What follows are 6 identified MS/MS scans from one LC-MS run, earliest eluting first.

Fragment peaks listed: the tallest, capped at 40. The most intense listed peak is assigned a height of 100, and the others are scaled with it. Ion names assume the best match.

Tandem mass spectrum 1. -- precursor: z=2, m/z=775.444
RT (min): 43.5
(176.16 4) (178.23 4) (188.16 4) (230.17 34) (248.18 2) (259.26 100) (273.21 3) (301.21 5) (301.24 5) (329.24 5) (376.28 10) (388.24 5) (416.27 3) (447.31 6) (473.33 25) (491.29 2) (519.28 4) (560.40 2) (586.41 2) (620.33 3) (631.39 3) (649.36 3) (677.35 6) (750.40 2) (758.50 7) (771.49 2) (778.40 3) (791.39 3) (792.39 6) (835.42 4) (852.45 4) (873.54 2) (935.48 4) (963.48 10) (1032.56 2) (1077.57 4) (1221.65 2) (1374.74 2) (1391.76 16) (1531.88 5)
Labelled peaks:
y1	376.28
y2	473.33
y3	586.41
y5	771.49
b1	301.21
b2	388.24
b3	519.28
b4	620.33
b5	677.35
b6	778.40
b7	835.42
b8	963.48
a1	273.21
a3	491.29
a5	649.36
a6	750.40
a8	935.48
cleaved tag	230.17
Candidate: [TMT6plex]-ASMTGTGQLPK[TMT6plex] with an M+1 precursor
Chance of being right: 0.99
Modifications: a TMT 6/10/11-plex tag on the N-terminus and a TMT 6/10/11-plex tag on K11
Theoretical neutral mass: 1547.8747 Da
Neutral mass: 1548.873 Da (M+1 peak)

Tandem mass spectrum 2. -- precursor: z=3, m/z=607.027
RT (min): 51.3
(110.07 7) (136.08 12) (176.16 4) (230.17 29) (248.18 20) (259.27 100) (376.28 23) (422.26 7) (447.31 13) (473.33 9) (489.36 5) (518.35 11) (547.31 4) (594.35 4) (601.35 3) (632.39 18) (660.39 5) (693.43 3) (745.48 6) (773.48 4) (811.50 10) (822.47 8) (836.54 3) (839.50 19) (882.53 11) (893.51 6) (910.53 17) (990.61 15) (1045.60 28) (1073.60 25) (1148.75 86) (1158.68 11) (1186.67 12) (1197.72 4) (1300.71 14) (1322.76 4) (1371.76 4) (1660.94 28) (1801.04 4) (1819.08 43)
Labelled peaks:
y1	376.28
y2	447.31
y3	518.35
y4	632.39
y5	745.48
b6	839.50
b7	910.53
b8	1073.60
b9	1186.67
b11	1371.76
b5-17	693.43
b6-17	822.47
b7-17	893.51
a6	811.50
a8	1045.60
a9	1158.68
immonium Y	136.08
cleaved tag	230.17
Candidate: [TMT6plex]-ARPGVEAYLNAAK[TMT6plex] with an M+1 precursor
Chance of being right: 0.99
Modifications: a TMT 6/10/11-plex tag on the N-terminus and a TMT 6/10/11-plex tag on K13
Theoretical neutral mass: 1817.0565 Da
Neutral mass: 1818.059 Da (M+1 peak)

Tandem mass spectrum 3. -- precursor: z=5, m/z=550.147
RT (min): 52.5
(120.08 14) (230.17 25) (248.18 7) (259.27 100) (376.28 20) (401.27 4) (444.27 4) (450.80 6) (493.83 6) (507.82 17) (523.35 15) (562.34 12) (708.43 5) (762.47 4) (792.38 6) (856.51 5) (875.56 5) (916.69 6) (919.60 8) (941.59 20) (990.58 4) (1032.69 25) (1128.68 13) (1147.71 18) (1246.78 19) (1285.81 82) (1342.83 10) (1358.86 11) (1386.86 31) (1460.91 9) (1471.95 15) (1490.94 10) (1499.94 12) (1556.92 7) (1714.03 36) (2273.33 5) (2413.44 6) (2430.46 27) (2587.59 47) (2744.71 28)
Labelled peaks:
y1	376.28
y3	562.34
y4	919.60
y5	1032.69
y6	1147.71
y7	1246.78
y9	1460.91
b5	1285.81
b6	1386.86
b7	1499.94
b9	1714.03
y8-17	1342.83
a2	916.69
a6	1358.86
a7	1471.95
cleaved tag	230.17
Candidate: [TMT6plex]-K[TMT6plex]K[TMT6plex]PEDTIVDIK[TMT6plex]GEK[TMT6plex] with an M+1 precursor
Chance of being right: 0.99
Modifications: a TMT 6/10/11-plex tag on the N-terminus, a TMT 6/10/11-plex tag on K1, a TMT 6/10/11-plex tag on K2, a TMT 6/10/11-plex tag on K11 and a TMT 6/10/11-plex tag on K14
Theoretical neutral mass: 2744.7026 Da
Neutral mass: 2745.699 Da (M+1 peak)

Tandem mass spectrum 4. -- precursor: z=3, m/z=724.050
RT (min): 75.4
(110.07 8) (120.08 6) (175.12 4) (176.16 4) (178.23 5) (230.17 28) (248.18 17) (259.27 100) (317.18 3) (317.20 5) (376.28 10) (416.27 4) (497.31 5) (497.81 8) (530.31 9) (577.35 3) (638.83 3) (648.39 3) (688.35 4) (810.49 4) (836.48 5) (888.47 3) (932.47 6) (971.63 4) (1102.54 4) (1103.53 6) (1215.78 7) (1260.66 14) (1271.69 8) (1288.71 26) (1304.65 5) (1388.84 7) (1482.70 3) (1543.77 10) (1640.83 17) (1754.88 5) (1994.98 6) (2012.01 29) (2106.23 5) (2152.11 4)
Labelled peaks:
y1	376.28
y3	577.35
y4	648.39
y10^2+	688.35
y12	1543.77
y13	1640.83
y14	1754.88
b1	317.20
b2	416.27
b3	530.31
b7	932.47
b10	1304.65
immonium F	120.08
cleaved tag	230.17
Candidate: [TMT6plex]-SVNPPADSWVAFANSK[TMT6plex] + a sodium ion in place of a proton (+21.982 Da) (site open)
Chance of being right: 0.90
Neutral mass: 2169.128 Da

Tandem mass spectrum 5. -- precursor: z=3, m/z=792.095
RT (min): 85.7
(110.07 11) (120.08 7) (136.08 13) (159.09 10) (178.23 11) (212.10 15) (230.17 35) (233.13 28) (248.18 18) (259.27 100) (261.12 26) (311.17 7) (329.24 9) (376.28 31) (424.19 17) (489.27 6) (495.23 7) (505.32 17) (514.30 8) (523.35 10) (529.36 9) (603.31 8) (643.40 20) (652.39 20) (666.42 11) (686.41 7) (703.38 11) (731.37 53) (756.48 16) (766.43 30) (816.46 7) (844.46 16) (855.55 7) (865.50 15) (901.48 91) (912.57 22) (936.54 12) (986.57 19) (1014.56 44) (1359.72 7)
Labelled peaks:
y1	376.28
y2	505.32
y3	652.39
y4	766.43
y5	865.50
y6	936.54
y9	1359.72
b1	329.24
b2	489.27
b3	603.31
b4	731.37
b5	844.46
b6	901.48
b7	1014.56
a4	703.38
a5	816.46
a7	986.57
internal PY-28	233.13
internal PY	261.12
internal PYY	424.19
internal PYYA	495.23
immonium F	120.08
immonium Y	136.08
cleaved tag	230.17
Candidate: [TMT6plex]-VC[Carbamidomethyl]NQIGIPYYAVNFEK[TMT6plex] with an M+1 precursor
Chance of being right: 0.99
Modifications: a TMT 6/10/11-plex tag on the N-terminus, carbamidomethylation on C2 and a TMT 6/10/11-plex tag on K16
Theoretical neutral mass: 2372.2604 Da
Neutral mass: 2373.263 Da (M+1 peak)

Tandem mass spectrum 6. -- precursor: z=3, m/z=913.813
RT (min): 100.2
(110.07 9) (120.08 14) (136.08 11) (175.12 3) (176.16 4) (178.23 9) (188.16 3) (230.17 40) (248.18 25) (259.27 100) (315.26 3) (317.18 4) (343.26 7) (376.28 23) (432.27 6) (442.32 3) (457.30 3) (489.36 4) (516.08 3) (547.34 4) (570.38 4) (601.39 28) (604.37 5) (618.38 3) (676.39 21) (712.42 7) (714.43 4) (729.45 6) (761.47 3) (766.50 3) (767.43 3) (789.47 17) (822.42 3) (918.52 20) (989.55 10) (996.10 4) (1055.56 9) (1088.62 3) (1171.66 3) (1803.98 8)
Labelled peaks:
y1	376.28
y3	601.39
y4	729.45
y8	1055.56
b2	432.27
b4	676.39
b5	789.47
b6	918.52
b7	989.55
b8	1088.62
y4-17	712.42
b9-18	1171.66
a5	761.47
immonium F	120.08
cleaved tag	230.17
Candidate: [TMT6plex]-TTPFIEAVTFFNSPGGN[Deamidated]QPQK[TMT6plex]
Chance of being right: 0.90
Modifications: a TMT 6/10/11-plex tag on the N-terminus, deamidation on N17 and a TMT 6/10/11-plex tag on K21
Theoretical neutral mass: 2738.4321 Da
Neutral mass: 2738.417 Da

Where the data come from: Sample organism: Bacillus subtilis PY79. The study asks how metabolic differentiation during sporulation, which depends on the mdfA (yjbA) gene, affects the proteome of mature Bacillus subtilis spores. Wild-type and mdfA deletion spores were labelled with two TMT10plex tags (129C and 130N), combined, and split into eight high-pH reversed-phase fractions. Sample details: strain: PY79; material: mature spores; extract: high pH reversed-phase peptide fraction; fraction: 6. Protein cleavage by trypsin. The instrument used was Orbitrap Fusion.